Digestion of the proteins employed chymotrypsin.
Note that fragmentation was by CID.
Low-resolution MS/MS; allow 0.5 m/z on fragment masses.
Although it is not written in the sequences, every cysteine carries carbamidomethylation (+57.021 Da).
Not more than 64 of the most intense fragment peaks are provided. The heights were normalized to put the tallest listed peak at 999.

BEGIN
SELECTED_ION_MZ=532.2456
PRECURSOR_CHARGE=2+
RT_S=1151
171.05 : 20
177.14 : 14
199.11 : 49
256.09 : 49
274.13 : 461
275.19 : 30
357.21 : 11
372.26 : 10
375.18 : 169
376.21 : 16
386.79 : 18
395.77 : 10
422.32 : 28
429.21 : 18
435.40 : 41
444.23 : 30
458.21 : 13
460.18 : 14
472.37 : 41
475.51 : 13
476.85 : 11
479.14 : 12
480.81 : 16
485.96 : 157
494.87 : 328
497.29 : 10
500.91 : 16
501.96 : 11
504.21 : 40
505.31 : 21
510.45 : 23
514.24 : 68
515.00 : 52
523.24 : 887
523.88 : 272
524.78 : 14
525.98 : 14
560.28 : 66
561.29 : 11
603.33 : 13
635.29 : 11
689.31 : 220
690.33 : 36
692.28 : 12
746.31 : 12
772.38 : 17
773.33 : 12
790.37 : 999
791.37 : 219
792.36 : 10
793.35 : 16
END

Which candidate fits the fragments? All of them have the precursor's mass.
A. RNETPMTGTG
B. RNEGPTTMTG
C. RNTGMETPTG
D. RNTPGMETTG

RNTGMETPTG, option C.

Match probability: 99%
What each peak is: 256.09 = y3-H2O, 274.13 = y3, 375.18 = y4, 376.21 = y4 iso1, 444.23 = b8^2+, 485.96 = b9-H2O^2+, 494.87 = b9^2+, 504.21 = y5, 523.24 = precursor-H2O^2+, 560.28 = b5, 561.29 = b5 iso1, 689.31 = b6, 690.33 = b6 iso1, 790.37 = b7, 791.37 = b7 iso1